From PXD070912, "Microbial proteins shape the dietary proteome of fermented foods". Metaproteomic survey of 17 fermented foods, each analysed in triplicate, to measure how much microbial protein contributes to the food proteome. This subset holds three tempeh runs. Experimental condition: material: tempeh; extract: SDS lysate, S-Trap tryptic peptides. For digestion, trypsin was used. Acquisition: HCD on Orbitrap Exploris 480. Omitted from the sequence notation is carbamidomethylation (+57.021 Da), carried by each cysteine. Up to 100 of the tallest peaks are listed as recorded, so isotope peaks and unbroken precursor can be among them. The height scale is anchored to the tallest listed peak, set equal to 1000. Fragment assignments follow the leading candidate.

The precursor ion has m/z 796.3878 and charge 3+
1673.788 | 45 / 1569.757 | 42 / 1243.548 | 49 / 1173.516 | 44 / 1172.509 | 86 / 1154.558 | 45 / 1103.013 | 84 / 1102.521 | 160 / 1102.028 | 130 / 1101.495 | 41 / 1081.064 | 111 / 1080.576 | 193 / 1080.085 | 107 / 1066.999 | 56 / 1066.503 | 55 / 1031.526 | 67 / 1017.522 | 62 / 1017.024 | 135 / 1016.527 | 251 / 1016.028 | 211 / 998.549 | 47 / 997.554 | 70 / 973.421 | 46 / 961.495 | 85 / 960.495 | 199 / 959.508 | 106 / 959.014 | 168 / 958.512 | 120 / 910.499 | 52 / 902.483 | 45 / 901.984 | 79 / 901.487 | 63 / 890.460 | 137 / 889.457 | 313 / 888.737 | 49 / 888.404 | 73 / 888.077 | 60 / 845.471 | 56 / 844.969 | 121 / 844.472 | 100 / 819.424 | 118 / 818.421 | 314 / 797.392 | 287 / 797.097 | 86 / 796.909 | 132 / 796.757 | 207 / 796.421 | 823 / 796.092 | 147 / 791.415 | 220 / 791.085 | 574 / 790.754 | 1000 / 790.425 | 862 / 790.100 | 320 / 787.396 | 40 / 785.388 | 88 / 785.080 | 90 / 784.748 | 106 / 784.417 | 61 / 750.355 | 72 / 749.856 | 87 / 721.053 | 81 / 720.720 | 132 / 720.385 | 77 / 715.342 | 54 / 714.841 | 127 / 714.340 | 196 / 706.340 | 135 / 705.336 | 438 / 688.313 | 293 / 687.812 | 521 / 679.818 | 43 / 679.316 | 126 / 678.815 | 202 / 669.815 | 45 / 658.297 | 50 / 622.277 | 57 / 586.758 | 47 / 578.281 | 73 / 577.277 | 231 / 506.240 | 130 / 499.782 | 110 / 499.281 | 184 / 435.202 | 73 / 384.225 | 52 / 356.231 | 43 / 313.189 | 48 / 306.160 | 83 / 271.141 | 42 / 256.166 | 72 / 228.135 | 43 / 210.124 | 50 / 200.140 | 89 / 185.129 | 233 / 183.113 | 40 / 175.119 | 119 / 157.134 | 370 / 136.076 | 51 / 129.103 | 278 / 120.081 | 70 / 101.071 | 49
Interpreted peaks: 705.34 -> y6, 157.13 -> a2, 818.42 -> y7, 889.46 -> y8, 185.13 -> b2, 577.28 -> y5, 678.82 -> b14^2, 960.50 -> y9, 714.34 -> b15^2, 1102.52 -> y22^2 iso1, 890.46 -> y8 iso1, 706.34 -> y6 iso1, 506.24 -> y4, 1102.03 -> y22^2, 714.84 -> b15^2 iso1, 679.32 -> b14^2 iso1, 175.12 -> y1, 819.42 -> y7 iso1, 785.39 -> b17^2, 749.86 -> b16^2, 961.50 -> y9 iso1, 306.16 -> y2, 435.20 -> y3, 578.28 -> y5 iso1, 750.36 -> b16^2 iso1, 256.17 -> b3, 1031.53 -> y10, 1067.00 -> y21^2 iso1, 1066.50 -> y21^2, 715.34 -> b15^2 iso2, 910.50 -> b10, 384.23 -> b5, 101.07 -> Q immonium, 313.19 -> b4, 669.82 -> b14-H2O^2, 1154.56 -> b12, 1673.79 -> y16, 356.23 -> a5, 679.82 -> b14^2 iso2, 271.14 -> internal QAA, 1569.76 -> b17
Peptide: AIAGASDKPVDESDAAAIQAAEMR
Match confidence: very strong
Lower-ranked matches: nothing close
PTMs: none
Precursor mass error: -0.8 ppm
Intensity explained: 34%
Backbone bonds with an ion: 17 of 23
Peptide ends: one end was not made by the enzyme